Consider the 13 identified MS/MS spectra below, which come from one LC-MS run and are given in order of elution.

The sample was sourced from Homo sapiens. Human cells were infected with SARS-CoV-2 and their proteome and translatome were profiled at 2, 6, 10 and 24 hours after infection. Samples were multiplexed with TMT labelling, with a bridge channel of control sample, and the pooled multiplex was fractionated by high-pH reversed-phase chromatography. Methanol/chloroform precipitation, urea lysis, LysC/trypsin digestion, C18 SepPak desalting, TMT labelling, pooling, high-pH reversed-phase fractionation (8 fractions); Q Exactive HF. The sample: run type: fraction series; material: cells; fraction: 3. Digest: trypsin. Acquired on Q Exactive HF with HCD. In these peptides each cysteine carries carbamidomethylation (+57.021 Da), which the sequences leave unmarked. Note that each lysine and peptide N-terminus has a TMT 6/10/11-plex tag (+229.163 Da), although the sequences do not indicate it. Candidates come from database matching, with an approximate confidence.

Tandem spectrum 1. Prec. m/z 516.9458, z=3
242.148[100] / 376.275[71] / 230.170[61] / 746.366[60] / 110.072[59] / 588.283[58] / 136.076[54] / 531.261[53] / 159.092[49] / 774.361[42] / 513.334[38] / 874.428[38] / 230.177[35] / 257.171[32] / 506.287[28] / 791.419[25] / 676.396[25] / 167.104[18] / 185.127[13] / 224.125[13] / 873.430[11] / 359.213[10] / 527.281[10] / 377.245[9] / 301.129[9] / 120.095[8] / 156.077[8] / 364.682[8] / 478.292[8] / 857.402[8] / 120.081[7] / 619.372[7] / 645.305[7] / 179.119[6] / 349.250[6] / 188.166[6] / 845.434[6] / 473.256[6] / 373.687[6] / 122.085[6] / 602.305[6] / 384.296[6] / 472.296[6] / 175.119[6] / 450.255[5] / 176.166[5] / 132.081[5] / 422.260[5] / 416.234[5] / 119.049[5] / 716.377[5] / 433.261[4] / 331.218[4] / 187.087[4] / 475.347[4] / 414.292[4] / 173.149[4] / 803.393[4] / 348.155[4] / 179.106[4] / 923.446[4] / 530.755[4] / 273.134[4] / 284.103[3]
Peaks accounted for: y1 +K = 376.275; y2 +H = 513.334; y2++ = 257.171; y3 +Y = 676.396; b1 +E = 359.213; b2 +G = 416.234; b3 +D = 531.261; b4 +G = 588.283; b5 +W = 774.361; b6 +V = 873.430; a1 = 331.218; a5 = 746.366; a6 = 845.434; int YH-CO = 273.134; int YH = 301.129; imm. H = 110.072; imm. Y = 136.076; imm. W = 159.092; cleaved tag = 230.170
Interpretation: EGDGWVYHK
Est. probability: 0.99
Alternative assignments: none
Precursor error: +1.1 ppm | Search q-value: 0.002 | Observed mass: 1547.816 Da | Order not fixed by the main ion series: none

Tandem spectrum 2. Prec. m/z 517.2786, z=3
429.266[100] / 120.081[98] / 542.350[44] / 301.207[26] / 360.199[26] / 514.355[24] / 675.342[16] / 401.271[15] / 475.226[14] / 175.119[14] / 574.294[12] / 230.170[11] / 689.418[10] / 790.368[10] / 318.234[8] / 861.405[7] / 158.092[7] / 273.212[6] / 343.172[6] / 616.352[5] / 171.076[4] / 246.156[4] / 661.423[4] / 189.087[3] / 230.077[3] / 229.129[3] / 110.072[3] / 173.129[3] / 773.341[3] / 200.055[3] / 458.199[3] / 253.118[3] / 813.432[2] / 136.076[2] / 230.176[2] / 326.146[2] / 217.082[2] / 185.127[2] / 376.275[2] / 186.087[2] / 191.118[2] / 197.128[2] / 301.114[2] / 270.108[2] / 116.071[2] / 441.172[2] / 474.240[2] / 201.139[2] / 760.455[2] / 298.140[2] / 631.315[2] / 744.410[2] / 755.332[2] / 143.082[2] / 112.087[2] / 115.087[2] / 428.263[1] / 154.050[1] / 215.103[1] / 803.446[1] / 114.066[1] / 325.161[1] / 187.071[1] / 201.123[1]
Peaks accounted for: y1 +R = 175.119; y2 +A = 246.156; y3 +N = 360.199; y4 +D = 475.226; y5 +V = 574.294; y6 +T = 675.342; y7 +N(deam) = 790.368; y8 +A = 861.405; b1 +A = 301.207; b2 +Q = 429.266; b3 +I = 542.350; b4 +F = 689.418; b5 +A = 760.455; y1-NH3 = 158.092; y2-NH3 = 229.129; y3-NH3 = 343.172; y4-NH3 = 458.199; y7-NH3 = 773.341; a1 = 273.212; a2 = 401.271; a3 = 514.355; a4 = 661.423; int TV-CO = 173.129; int NA = 186.087; int AN(deam) = 187.071; int N(deam)T-CO = 189.087; int TV = 201.123; int VD = 215.103; int N(deam)T = 217.082; int DN = 230.077; int DNA = 301.114; imm. R-NH3 = 112.087; imm. F = 120.081; cleaved tag = 230.170
Interpretation: AQIFAN(deam)TVDNAR
Est. probability: 0.99
Alternative assignments: none
Precursor error: +2.6 ppm | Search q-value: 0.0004 | Observed mass: 1548.814 Da | Order not fixed by the main ion series: none

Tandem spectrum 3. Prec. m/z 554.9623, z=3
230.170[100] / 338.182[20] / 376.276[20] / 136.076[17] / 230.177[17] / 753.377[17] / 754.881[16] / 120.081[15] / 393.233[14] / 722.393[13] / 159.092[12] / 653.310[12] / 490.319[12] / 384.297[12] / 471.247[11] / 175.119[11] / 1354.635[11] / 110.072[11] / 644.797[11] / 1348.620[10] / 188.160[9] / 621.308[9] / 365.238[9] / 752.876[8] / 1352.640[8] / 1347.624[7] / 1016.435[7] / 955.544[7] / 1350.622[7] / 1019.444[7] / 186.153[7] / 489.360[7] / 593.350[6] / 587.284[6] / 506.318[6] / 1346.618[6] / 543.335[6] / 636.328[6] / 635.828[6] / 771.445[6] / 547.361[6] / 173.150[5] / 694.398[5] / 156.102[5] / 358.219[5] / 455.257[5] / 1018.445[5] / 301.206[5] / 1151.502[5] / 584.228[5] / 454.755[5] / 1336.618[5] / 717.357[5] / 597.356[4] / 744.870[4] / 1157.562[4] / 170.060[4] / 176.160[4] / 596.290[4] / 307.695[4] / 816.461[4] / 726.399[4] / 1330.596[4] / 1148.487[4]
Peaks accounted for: y1 +K = 376.276; y2 +N = 490.319; y7++ = 471.247; y9 +SE = 1157.562; y10++ +L = 635.828; b1 +Y = 393.233; b2 +L = 506.318; b3 +S = 593.350; b4 +E = 722.393; y5-H2O = 753.377; a1 = 365.238; a4 = 694.398; imm. Y = 136.076; cleaved tag = 230.170; y10++ M+1 = 636.328
Interpretation: YLSEVASGDNK with a sodium ion in place of a proton (+21.982 Da) (unlocalised)
Est. probability: 0.90
Alternative assignments: none
Observed mass: 1661.865 Da

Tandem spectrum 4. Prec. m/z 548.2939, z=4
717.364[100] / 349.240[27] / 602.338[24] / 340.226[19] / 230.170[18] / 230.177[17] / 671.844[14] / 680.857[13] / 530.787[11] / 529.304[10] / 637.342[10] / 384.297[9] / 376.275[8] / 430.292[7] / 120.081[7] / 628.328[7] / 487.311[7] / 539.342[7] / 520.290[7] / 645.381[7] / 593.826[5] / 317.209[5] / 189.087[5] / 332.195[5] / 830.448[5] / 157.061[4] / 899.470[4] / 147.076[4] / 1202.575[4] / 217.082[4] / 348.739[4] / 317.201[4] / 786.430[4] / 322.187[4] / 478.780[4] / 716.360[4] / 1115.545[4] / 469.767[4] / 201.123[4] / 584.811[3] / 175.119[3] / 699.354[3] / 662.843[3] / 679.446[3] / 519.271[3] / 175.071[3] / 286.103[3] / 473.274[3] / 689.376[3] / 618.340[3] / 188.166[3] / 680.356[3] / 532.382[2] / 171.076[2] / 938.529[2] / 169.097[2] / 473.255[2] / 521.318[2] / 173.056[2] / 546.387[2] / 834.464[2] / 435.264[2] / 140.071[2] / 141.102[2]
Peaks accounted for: y1 +R = 175.119; y4 +CAL = 519.271; y5 +V = 618.340; y6 +A = 689.376; y7 +P = 786.430; b3 +AGD = 473.255; b5++ +KD = 473.274; b6++ +D = 530.787; cleaved tag = 230.170
Interpretation: AGDKDDITEPAVCALR picked at isotope +1
Est. probability: 0.85
Alternative assignments: none
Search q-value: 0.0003 | Observed mass: 2189.146 Da (M+1 peak) | Order not fixed by the main ion series: A1-D3, K4-D5, I7-E9, C13-L15

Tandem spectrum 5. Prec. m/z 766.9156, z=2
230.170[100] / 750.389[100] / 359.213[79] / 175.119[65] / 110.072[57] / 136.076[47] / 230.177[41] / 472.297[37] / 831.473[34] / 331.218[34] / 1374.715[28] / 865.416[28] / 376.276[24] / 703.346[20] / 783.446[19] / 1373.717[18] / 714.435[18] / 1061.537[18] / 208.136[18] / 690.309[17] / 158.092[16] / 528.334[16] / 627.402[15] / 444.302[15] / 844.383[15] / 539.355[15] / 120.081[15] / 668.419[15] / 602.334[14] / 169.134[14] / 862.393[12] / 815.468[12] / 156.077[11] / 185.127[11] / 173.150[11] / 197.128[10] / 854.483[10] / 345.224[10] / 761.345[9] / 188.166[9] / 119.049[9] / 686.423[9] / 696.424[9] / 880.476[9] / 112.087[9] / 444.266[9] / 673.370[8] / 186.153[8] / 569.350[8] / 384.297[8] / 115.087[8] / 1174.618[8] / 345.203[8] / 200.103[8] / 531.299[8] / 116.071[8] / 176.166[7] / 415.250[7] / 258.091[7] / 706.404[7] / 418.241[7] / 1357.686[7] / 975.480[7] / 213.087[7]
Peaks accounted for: y1 +R = 175.119; y6 = 750.389; y7 +N(deam) = 865.416; y9 +PV = 1061.537; y10 +L = 1174.618; b1 +E = 359.213; b2 +L = 472.297; b3 +P = 569.350; b4 +V = 668.419; b5 +N(deam) = 783.446; b6 +A = 854.483; y1-NH3 = 158.092; a1 = 331.218; a2 = 444.302; imm. R-NH3 = 112.087; imm. Y = 136.076; cleaved tag = 230.170
Interpretation: ELPVN(deam)AQNYVR
Est. probability: 0.99
Alternative assignments: none
Precursor error: -2.0 ppm | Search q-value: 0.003 | Observed mass: 1531.817 Da | Order not fixed by the main ion series: Q7-V10

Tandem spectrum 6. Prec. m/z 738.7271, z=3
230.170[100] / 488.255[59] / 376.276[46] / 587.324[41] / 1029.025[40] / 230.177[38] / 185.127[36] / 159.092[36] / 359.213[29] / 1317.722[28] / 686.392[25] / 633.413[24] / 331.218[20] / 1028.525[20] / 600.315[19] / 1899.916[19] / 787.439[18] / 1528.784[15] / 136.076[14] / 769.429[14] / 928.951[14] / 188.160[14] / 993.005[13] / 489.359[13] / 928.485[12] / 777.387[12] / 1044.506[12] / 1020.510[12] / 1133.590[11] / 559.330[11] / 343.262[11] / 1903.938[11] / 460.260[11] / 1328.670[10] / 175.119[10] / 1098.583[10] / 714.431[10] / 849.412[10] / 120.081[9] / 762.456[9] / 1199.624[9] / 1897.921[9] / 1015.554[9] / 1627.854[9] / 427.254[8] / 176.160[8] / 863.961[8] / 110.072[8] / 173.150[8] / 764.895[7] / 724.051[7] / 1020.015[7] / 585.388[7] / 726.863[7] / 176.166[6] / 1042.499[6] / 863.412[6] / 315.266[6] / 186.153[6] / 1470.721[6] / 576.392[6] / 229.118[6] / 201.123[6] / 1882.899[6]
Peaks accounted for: y1 +K = 376.276; y2 +L = 489.359; y3 +S = 576.392; y4 +G = 633.413; y7 +WQE(na) = 1098.583; y8 +T = 1199.624; y8++ = 600.315; y9 +E = 1328.670; y11 +TV = 1528.784; y11++ = 764.895; y12 +V = 1627.854; y13++ +V = 863.961; y14++ +E = 928.485; b1 +E = 359.213; b2 +E = 488.255; b3 +V = 587.324; b4 +V = 686.392; b5 +T = 787.439; b7 +VE = 1015.554; b5-H2O = 769.429; a1 = 331.218; a2 = 460.260; a3 = 559.330; int VT = 201.123; int EV = 229.118; imm. W = 159.092; cleaved tag = 230.170
Interpretation: EEVVTVETWQEGSLK plus a sodium ion in place of a proton (+21.982 Da), site not determined
Est. probability: 0.90
Alternative assignments: none
Observed mass: 2213.159 Da

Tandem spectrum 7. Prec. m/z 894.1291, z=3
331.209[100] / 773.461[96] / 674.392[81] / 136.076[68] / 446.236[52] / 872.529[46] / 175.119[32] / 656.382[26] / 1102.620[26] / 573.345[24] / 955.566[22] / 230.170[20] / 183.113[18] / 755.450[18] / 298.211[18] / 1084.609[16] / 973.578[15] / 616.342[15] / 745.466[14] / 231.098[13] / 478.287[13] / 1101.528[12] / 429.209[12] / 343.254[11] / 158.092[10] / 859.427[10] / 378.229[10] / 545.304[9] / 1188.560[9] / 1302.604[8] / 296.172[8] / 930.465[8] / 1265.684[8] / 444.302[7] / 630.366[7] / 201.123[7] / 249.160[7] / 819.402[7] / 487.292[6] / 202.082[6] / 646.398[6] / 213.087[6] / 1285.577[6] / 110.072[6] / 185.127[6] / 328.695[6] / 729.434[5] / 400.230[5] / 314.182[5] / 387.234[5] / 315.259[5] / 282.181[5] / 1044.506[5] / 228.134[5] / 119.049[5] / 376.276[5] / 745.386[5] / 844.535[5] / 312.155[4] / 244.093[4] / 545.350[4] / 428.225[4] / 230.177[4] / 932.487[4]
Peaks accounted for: y1 +R = 175.119; y3 +GV = 331.209; y4 +N(deam) = 446.236; y5 +V = 545.304; y6 +A = 616.342; y7 +E = 745.386; y8 +N = 859.427; y9 +A = 930.465; y10 +N = 1044.506; y11 +G = 1101.528; y12 +S = 1188.560; y13 +N = 1302.604; b1 +L = 343.254; b2 +T = 444.302; b3 +E = 573.345; b4 +T = 674.392; b5 +V = 773.461; b6 +V = 872.529; b7 +T = 973.578; b8 +E = 1102.620; b9 +Y = 1265.684; y1-NH3 = 158.092; y3-NH3 = 314.182; y4-H2O = 428.225; y4-NH3 = 429.209; y13-NH3 = 1285.577; b4-H2O = 656.382; b5-H2O = 755.450; b7-H2O = 955.566; b8-H2O = 1084.609; a1 = 315.259; a3 = 545.350; a4 = 646.398; a5 = 745.466; a6 = 844.535; int TV-H2O = 183.113; int TV = 201.123; int NS = 202.082; int TE-H2O = 213.087; int LN = 228.134; int TE = 231.098; int NE = 244.093; imm. Y = 136.076; cleaved tag = 230.170
Interpretation: LTETVVTEYLNSGNANEAVN(deam)GVR
Est. probability: 0.99
Alternative assignments: none
Precursor error: +3.7 ppm | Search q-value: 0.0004 | Observed mass: 2679.365 Da | Order not fixed by the main ion series: G21-V22

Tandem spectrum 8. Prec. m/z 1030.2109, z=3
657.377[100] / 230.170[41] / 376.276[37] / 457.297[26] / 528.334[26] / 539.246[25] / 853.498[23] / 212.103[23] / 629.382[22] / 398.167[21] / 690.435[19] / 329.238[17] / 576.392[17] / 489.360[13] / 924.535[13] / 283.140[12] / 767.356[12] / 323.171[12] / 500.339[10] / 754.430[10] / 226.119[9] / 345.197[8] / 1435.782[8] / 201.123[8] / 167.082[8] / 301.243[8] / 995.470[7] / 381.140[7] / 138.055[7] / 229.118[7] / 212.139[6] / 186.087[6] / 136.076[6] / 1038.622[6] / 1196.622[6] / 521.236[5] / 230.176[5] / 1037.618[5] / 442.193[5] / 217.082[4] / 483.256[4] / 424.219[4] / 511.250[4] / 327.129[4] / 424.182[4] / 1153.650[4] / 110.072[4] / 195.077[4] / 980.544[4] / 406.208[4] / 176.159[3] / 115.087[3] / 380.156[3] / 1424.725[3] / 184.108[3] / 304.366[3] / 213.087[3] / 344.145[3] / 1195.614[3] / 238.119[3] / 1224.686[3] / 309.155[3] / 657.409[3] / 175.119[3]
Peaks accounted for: y1 +K = 376.276; y2 +L = 489.360; y3 +S = 576.392; y4 +N = 690.435; y5 +Y = 853.498; y6 +A = 924.535; y7 +L = 1037.618; b1 +V = 329.238; b2 +Q = 457.297; b3 +A = 528.334; b4 +E = 657.377; b5 +P = 754.430; b9 = 1195.614; a1 = 301.243; a3 = 500.339; a4 = 629.382; int PN-CO = 184.108; int NA = 186.087; int SL = 201.123; int PN = 212.103; int DP = 213.087; int TD = 217.082; int PQ = 226.119; int DI = 229.118; int PNA = 283.140; int PPQ = 323.171; int DPN = 327.129; int DID = 344.145; int DPNA = 398.167; int PPQT = 424.219; int PQTD = 442.193; int PNADL = 511.250; int PPQTD = 539.246; imm. Y = 136.076; cleaved tag = 230.170; y7 M+1 = 1038.622; b9 M+1 = 1196.622
Interpretation: VQAEPPQTDIDLDPNADLAYNSLK picked at isotope +3
Est. probability: 0.90
Alternative assignments: VQAEPPQTDIDLDPN(deam)ADLAYNSLK picked at isotope +2 - 0.10
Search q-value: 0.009 | Observed mass: 3087.611 Da (M+3 peak) | Order not fixed by the main ion series: P6-D9, I10-D17

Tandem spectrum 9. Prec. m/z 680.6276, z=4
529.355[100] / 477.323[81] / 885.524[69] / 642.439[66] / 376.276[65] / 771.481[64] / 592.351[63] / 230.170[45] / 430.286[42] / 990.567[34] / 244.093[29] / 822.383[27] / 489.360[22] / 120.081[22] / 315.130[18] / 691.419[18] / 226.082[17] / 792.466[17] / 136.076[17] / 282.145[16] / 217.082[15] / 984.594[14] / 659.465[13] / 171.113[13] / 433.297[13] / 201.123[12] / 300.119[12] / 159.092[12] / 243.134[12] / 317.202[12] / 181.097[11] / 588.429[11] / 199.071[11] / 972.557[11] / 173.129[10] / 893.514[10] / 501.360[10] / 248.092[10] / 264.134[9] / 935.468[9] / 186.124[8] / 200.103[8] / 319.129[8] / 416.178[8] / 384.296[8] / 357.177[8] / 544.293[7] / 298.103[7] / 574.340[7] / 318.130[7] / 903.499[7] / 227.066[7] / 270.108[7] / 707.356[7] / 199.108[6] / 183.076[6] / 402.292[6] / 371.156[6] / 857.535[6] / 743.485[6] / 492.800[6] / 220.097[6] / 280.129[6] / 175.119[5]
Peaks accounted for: y1 +K = 376.276; y2 +T = 477.323; y3 +D = 592.351; y4 +V = 691.419; y5 +T = 792.466; y6 +T = 893.514; y7 +P = 990.567; b1 +S = 317.202; b2 +L = 430.286; b3 +V = 529.355; b4 +L = 642.439; b5 +E = 771.481; b6 +N = 885.524; b7 +V = 984.594; y3-H2O = 574.340; y7-H2O = 972.557; a2 = 402.292; a3 = 501.360; a5 = 743.485; a6 = 857.535; int PT-CO = 171.113; int VT-CO = 173.129; int PT-H2O = 181.097; int TD-H2O = 199.071; int PT = 199.108; int AQ = 200.103; int VT = 201.123; int TD = 217.082; int EN-H2O = 226.082; int LE = 243.134; int EN = 244.093; int TDT-H2O = 300.119; int AQD = 315.130; int TDT = 318.130; int LEN = 357.177; int DTAQ = 416.178; cleaved tag = 230.170
Interpretation: SLVLENVTDTAQDIPTTVDTK picked at isotope +1
Est. probability: 0.99
Alternative assignments: none
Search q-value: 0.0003 | Observed mass: 2718.481 Da (M+1 peak) | Order not fixed by the main ion series: T8-I14

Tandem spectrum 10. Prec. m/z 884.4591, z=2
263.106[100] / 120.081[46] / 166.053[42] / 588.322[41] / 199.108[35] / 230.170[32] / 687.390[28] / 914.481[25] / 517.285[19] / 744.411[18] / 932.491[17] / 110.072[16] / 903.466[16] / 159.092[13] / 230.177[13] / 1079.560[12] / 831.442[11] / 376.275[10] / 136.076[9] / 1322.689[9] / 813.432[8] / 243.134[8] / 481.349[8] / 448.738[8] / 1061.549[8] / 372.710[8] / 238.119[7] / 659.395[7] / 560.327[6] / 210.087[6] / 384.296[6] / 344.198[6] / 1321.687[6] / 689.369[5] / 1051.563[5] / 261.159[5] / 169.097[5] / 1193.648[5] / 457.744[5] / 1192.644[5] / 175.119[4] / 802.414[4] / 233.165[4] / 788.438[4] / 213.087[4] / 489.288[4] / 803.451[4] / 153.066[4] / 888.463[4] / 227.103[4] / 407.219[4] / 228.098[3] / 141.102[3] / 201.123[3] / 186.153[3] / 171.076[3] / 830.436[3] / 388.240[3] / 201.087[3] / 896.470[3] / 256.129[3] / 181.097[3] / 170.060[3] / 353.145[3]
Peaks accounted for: y1 +M(ox) = 166.053; y2 +P = 263.106; b2 +GT = 388.240; b3 +E = 517.285; b4 +A = 588.322; b5 +V = 687.390; b6 +G = 744.411; b7 +S = 831.442; b8 +T = 932.491; b9 +F = 1079.560; b10 +L = 1192.644; b11 +E = 1321.687; y2-CH4SO = 199.108; b7-H2O = 813.432; b8-H2O = 914.481; b9-H2O = 1061.549; a3 = 489.288; a4 = 560.327; a5 = 659.395; a7 = 803.451; a9 = 1051.563; int EA = 201.087; int FL-CO = 233.165; int LE = 243.134; int FL = 261.159; imm. F = 120.081; cleaved tag = 230.170; b10 M+1 = 1193.648; b11 M+1 = 1322.689
Interpretation: GTEAVGSTFLEAIPM(ox)
Est. probability: 0.98
Alternative assignments: none
Precursor error: +4.1 ppm | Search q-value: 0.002 | Observed mass: 1766.904 Da | Peptide ends: one end was not made by the enzyme | Order not fixed by the main ion series: G1-T2, A12-I13

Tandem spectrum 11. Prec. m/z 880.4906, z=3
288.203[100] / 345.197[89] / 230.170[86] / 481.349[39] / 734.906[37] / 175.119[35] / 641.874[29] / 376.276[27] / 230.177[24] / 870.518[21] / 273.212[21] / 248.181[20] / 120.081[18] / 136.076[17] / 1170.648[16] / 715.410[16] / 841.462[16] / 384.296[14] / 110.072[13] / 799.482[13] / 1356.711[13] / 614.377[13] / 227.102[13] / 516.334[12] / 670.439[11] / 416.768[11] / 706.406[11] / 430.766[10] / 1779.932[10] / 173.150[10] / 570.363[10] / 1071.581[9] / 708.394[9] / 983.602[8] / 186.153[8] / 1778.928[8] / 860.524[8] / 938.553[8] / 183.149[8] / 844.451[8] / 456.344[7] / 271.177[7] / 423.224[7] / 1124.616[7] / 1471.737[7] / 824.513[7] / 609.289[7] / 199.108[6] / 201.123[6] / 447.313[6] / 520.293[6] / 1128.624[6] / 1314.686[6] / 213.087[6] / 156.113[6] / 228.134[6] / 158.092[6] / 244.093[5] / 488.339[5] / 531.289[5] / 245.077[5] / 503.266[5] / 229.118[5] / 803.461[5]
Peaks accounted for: y1 +R = 175.119; y2 +L = 288.203; y5 +AGD = 531.289; y7 +AI = 715.410; y8 +E = 844.451; y10 +NL = 1071.581; y11 +V = 1170.648; y13 +AD = 1356.711; y14 +D = 1471.737; y17 +PPL = 1778.928; b1 +N(deam) = 345.197; b3 +GT = 503.266; b4 +K = 860.524; b4++ = 430.766; b8++ = 641.874; b10++ +AD = 734.906; b12++ +VN = 841.462; y1-NH3 = 158.092; y2-NH3 = 271.177; int LD-CO = 201.123; int NL = 228.134; int LD = 229.118; int AGD = 244.093; int PPLD = 423.224; int GTK = 516.334; int PPLDAD = 609.289; cleaved tag = 230.170; y17 M+1 = 1779.932
Interpretation: N(deam)GTKPPLDADVNLEAIAGDLR picked at isotope +1
Est. probability: 0.90
Alternative assignments: none
Observed mass: 2638.450 Da (M+1 peak) | Order not fixed by the main ion series: G2-T3, P5-L7, A9-D10, A15-I16, A17-D19

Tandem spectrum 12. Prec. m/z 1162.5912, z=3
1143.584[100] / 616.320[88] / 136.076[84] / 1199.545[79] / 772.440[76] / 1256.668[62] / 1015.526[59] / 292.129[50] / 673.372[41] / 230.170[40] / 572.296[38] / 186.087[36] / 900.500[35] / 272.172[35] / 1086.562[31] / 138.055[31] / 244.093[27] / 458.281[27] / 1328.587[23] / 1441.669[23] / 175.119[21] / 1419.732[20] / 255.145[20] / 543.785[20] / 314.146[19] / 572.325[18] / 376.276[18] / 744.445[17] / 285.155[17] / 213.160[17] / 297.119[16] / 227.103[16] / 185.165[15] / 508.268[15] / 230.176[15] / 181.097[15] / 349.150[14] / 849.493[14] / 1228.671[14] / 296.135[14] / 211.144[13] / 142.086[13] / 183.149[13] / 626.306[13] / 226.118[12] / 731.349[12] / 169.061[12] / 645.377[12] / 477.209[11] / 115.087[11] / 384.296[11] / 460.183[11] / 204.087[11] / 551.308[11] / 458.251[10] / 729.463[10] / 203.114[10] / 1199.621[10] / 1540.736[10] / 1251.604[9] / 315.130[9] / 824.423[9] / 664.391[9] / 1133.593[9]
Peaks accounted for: y1 +R = 175.119; y2 +P = 272.172; y3 +W = 458.251; y5 +GT = 616.320; y6 +D = 731.349; y10 = 1199.545; y11 +E = 1328.587; y12 +I = 1441.669; y13 +V = 1540.736; b2 +LD = 458.281; b3 +N = 572.325; b4 +T = 673.372; b5 +V = 772.440; b6 +Q = 900.500; b7 +D = 1015.526; b8 +A = 1086.562; b9 +G = 1143.584; b10 +L = 1256.668; b11 +Y = 1419.732; y2-NH3 = 255.145; a4 = 645.377; a5 = 744.445; a10 = 1228.671; int VL-CO = 185.165; int QG = 186.087; int VL = 213.160; int PQ = 226.118; int EP = 227.103; int QD = 244.093; int GQV = 285.155; int YQ = 292.129; int QGQ = 314.146; int QDA = 315.130; int YQG = 349.150; int DGTW = 460.183; int YQGQ = 477.209; imm. Y = 136.076; cleaved tag = 230.170
Interpretation: LDNTVQDAGLYQGQVLVIEPQNEDGTWPR picked at isotope +1
Est. probability: 0.98
Alternative assignments: none
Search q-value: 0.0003 | Observed mass: 3484.752 Da (M+1 peak) | Order not fixed by the main ion series: L1-D2, Q12-L16, P20-E23, G25-T26

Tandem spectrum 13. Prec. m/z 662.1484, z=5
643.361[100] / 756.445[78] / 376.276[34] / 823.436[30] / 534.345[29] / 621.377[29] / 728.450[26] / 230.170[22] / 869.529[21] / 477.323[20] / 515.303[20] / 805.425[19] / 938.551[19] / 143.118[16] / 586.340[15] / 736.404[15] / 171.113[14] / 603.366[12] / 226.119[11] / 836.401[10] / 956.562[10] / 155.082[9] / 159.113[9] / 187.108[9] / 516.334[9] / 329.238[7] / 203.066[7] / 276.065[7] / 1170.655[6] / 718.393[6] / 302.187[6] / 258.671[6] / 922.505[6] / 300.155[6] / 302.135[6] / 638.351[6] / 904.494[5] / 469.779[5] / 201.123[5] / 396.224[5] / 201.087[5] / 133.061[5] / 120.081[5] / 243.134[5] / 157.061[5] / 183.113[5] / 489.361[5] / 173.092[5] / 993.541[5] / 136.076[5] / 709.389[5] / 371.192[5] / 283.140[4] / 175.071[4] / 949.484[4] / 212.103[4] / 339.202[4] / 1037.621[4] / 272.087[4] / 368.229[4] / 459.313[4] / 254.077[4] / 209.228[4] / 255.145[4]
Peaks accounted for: y1 +K = 376.276; y2 +T = 477.323; y3 +G = 534.345; y4 +S = 621.377; y5 +D = 736.404; y6 +S = 823.436; y7 +V = 922.505; y8 +A = 993.541; b1 +V = 329.238; b3 +GE = 515.303; b4 +A = 586.340; b5 +G = 643.361; b6 +L = 756.445; b7 +L = 869.529; b8 +S = 956.562; b10 +VD = 1170.655; y2-H2O = 459.313; y3-H2O = 516.334; y3-H2O++ = 258.671; y4-H2O = 603.366; y4-H2O++ = 302.187; y5-H2O = 718.393; y6-H2O = 805.425; y7-H2O = 904.494; b8-H2O = 938.551; b9-H2O = 1037.621; a6 = 728.450; int GL-CO = 143.118; int GP = 155.082; int SV-CO = 159.113; int GL = 171.113; int EA-CO = 173.092; int SD-CO = 175.071; int LS-H2O = 183.113; int SV = 187.108; int EA = 201.087; int LS = 201.123; int SD = 203.066; int GPG = 212.103; int AGP = 226.119; int LE = 243.134; int DC = 276.065; int AGPG = 283.140; int GLE = 300.155; int SVD = 302.135; int PGAL = 339.202; int EAGL = 371.192; int PGALG = 396.224; cleaved tag = 230.170
Interpretation: VGEAGLLSVDCSEAGPGALGLEAVSDSGTK picked at isotope +2
Est. probability: 0.99
Alternative assignments: none
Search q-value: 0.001 | Observed mass: 3305.706 Da (M+2 peak) | Order not fixed by the main ion series: G2-E3, V9-D10, C11-E22